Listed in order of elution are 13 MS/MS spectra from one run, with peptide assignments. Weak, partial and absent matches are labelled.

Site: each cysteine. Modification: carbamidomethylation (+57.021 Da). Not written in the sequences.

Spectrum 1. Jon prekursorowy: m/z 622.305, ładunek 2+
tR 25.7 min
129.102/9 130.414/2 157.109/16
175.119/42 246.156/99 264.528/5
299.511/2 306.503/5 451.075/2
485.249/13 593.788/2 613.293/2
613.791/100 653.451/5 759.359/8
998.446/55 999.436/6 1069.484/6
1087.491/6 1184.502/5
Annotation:
  157.11 y1-H2O
  175.12 y1
  246.16 y2
  485.25 b4
  613.29 prec-H2O(2+)
  613.79 prec-NH3(2+)
  759.36 y7
  998.45 b9
  1069.48 b10
  1087.49 y10
What it could be:
  REAQPEGTEAR (prob. 90%)
Modifications: none; Matched intensity: 89%; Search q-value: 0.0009; From protein: Ribosomal RNA large subunit methyltransferase K/L (rlmL, Q88L39); Measured neutral mass: 1242.595 Da

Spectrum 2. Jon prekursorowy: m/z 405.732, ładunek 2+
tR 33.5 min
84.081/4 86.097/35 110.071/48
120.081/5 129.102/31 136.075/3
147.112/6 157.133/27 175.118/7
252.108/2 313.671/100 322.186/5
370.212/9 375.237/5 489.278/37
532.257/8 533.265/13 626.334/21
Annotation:
  86.10 immonium L/I
  110.07 immonium H
  157.13 a2
  175.12 y1
  252.11 internal HN
  313.67 y5(2+)
  322.19 b3
  370.21 y6(2+)
  375.24 y3
  489.28 y4
  626.33 y5
What it could be:
  ALHNLSR (prob. 98%)
Modifications: none; Matched intensity: 81%; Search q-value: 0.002; From protein: Alginate biosynthesis transcriptional regulatory protein AlgB (PP_4696, Q88DX2); Measured neutral mass: 809.449 Da

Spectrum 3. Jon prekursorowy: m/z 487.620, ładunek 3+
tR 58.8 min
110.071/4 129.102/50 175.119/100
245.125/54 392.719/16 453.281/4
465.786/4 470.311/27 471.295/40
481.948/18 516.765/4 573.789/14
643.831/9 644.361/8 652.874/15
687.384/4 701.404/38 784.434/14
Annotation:
  175.12 y1
  392.72 y7(2+)
  465.79 b9(2+)
  481.95 prec-NH3(3+)
  644.36 y12-NH3(2+)
  652.87 y12(2+)
  687.38 y6
  784.43 y7
What it could be:
  RPRPVAPGVLNER (prob. 90%)
Modifications: none; Matched intensity: 42%; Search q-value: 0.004; From protein: FMN reductase (NADPH) (ssuE, Q88R97); Measured neutral mass: 1459.838 Da

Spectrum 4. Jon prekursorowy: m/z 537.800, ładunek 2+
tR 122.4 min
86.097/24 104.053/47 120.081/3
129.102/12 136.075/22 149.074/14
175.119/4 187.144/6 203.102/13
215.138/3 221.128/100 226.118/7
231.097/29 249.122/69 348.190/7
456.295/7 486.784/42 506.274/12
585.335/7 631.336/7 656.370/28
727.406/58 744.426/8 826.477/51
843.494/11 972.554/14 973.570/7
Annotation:
  86.10 immonium L/I
  120.08 immonium F
  175.12 y1
  221.13 a2
  249.12 b2
  348.19 b3
  456.30 y4
  585.34 y5
  656.37 y6
  727.41 y7
  826.48 y8
What it could be:
  TFVAAELAPR (prob. 99%)
Modifications: none; Matched intensity: 59%; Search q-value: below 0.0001; From protein: Isovaleryl-CoA dehydrogenase, mitochondrial (ivd, Q88FM5); Measured neutral mass: 1073.585 Da

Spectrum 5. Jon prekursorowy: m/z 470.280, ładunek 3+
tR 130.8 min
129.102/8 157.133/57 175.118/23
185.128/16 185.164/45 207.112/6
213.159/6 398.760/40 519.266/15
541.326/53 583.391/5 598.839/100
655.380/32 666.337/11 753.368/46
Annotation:
  175.12 y1
  185.16 a2
  213.16 b2
  398.76 y7(2+)
  541.33 y10(2+)
  583.39 y5
  598.84 y11(2+)
  655.38 y12(2+)
What it could be:
  VLDGLDGRPLVVR (prob. 99%)
Modifications: none; Matched intensity: 65%; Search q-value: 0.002; From protein: phosphoenolpyruvate--protein phosphotransferase (fruB, Q88PQ5); Measured neutral mass: 1407.818 Da

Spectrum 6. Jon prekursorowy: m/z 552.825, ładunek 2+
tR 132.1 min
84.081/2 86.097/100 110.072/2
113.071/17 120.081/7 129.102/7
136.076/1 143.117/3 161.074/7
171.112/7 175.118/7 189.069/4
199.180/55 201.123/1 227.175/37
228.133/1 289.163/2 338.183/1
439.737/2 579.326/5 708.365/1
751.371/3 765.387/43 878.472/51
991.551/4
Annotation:
  86.10 immonium L/I
  136.08 immonium Y
  143.12 internal IG-CO
  171.11 internal IG
  175.12 y1
  199.18 a2
  227.18 b2
  338.18 y2
  439.74 y7(2+)
  579.33 y4
  708.37 y5
  765.39 y6
  878.47 y7
  991.55 y8
What it could be:
  ILIGEQIYR (prob. 70%)
  ILIGEQLYR (prob. 30%)
Measured neutral mass: 1103.635 Da

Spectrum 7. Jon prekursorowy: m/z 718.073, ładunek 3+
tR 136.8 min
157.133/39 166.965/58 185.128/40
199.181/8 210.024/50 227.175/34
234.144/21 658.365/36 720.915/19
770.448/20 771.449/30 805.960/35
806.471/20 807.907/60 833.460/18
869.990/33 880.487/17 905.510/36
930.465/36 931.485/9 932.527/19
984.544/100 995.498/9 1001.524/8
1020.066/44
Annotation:
  157.13 a2
  185.13 b2
  199.18 internal LL-CO
  227.18 internal LL
  234.14 y2
  720.92 y14(2+)
  770.45 y15(2+)
  805.96 y16(2+)
  869.99 y17(2+)
  905.51 y18(2+)
  932.53 y19-NH3(2+)
  984.54 y20(2+)
  1020.07 y21(2+)
What it could be:
  IASAAQAVGRDPASVQLLAVSK (prob. 90%)
Modifications: none; Matched intensity: 56%; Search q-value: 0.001; From protein: Pyridoxal phosphate homeostasis protein (PP_5094, Q88CT6); Measured neutral mass: 2151.197 Da

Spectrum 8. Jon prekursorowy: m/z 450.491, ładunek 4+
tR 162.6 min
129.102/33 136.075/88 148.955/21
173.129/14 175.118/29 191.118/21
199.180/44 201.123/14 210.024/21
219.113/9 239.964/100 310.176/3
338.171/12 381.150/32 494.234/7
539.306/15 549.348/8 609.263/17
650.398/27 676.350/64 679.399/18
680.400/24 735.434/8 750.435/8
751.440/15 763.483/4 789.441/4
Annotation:
  175.12 y1
  381.15 b4
  494.23 b5
  539.31 y9(2+)
  549.35 y4
  609.26 b6
  650.40 y5
  763.48 y6
What it could be:
  HGDALDLADQITVFKR (prob. 99%)
Modifications: none; Matched intensity: 21%; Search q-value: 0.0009; From protein: Glutamine synthetase (PP_3148, Q88I53); Measured neutral mass: 1797.935 Da

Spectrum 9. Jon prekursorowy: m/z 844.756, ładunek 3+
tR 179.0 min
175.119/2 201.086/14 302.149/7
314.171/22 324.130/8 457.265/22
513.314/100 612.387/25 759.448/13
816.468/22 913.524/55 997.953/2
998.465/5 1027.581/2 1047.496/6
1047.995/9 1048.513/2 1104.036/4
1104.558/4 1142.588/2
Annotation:
  175.12 y1
  201.09 b2
  302.15 internal PGF
  314.17 b3
  457.27 y8(2+)
  513.31 y4
  612.39 y5
  759.45 y6
  816.47 y7
  913.52 y8
  1142.59 y10
What it could be:
  AELLNAQSGINDYDNPGFVPLQR via the M+1 peak (prob. 50%)
  AELLNAQSGIDDYDNPGFVPLQR (prob. 35%)
Measured neutral mass: 2531.246 Da (M+1 peak)

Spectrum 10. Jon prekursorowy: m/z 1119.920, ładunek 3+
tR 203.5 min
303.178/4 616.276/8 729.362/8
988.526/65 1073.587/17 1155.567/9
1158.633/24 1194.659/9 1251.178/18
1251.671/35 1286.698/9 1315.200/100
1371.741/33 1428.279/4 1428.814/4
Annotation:
  616.28 b6
  729.36 b7
  988.53 y19(2+)
  1073.59 y21(2+)
  1158.63 y23(2+)
  1251.18 y25(2+)
  1251.67 y25(2+) 13C
  1286.70 y26(2+)
  1315.20 y27(2+)
  1371.74 y28(2+)
  1428.28 y29(2+)
What it could be:
  VGEGCLIGANAGIGIPLGDRNTVEAGLYITAGTK (prob. 60%)
Measured neutral mass: 3356.738 Da

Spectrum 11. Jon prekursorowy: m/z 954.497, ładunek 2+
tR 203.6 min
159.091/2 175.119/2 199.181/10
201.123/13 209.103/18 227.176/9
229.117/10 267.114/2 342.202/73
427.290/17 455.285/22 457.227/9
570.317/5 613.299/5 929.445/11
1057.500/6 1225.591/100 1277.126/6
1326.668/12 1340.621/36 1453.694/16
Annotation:
  175.12 y1
  199.18 a2
  201.12 internal ID-CO
  227.18 b2
  229.12 internal ID
  342.20 b3
  427.29 a4
  455.29 b4
  457.23 internal DILD
  613.30 y11(2+)
  929.45 y8
  1057.50 y9
  1225.59 y11
  1340.62 y12
  1453.69 y13
What it could be:
  LIDILDPAQSYSAAQFR (prob. 99%)
Modifications: none; Matched intensity: 88%; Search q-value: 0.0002; From protein: tRNA dimethylallyltransferase (miaA, Q88DD2); Measured neutral mass: 1906.979 Da

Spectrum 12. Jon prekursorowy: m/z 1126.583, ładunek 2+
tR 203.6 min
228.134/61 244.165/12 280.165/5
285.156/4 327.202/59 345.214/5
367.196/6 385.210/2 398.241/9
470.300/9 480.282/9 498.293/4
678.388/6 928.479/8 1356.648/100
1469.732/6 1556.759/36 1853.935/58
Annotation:
  228.13 b2
  244.17 y2
  285.16 internal NVA
  327.20 b3
  345.21 y3
  385.21 internal PSIS
  398.24 b4
  498.29 internal PSISL
  928.48 y8
  1356.65 y12
  1469.73 y13
  1556.76 y14
  1853.94 y17
What it could be:
  LNVAPSISLPMEASYGYITPK via the M+1 peak (prob. 90%)
Modifications: none; Matched intensity: 91%; Measured neutral mass: 2251.151 Da (M+1 peak)

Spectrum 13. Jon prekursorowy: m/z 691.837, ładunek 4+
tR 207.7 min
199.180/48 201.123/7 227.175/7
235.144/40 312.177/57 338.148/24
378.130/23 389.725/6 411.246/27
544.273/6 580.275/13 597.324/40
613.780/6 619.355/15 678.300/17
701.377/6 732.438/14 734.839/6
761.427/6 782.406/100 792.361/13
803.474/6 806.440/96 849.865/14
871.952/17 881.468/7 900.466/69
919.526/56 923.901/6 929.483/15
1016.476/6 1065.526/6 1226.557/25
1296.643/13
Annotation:
  199.18 a2
  227.18 b2
  312.18 y2
  338.15 internal EAH
  378.13 internal FDD
  411.25 y3
  597.32 y4
  613.78 y10(2+)
  678.30 y11(2+)
  734.84 y12(2+)
  782.41 y6
  792.36 y13(2+)
  806.44 b7
  849.87 y14(2+)
  881.47 y7
  919.53 b8
  1226.56 y10
  1296.64 b11
What it could be:
  LLEAHELIFDDLEDDDVGQWVHR (prob. 99%)
Modifications: none; Matched intensity: 71%; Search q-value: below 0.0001; From protein: Lipoprotein (PP_1204, Q88NK3); Measured neutral mass: 2763.319 Da

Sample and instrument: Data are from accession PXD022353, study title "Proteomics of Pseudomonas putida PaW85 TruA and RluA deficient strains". The sample material stems from Pseudomonas putida KT2440. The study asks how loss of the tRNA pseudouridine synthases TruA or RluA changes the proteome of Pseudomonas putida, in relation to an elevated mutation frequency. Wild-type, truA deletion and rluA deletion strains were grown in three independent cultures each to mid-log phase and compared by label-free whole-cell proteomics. Conditions of this sample: strain: PaW85 (KT2440 isogenic); material: whole cells; genotype: rluA deletion; medium: M9 glucose + casamino acids; time: mid-log phase. Protein digestion was performed with trypsin. The instrument was LTQ Orbitrap XL.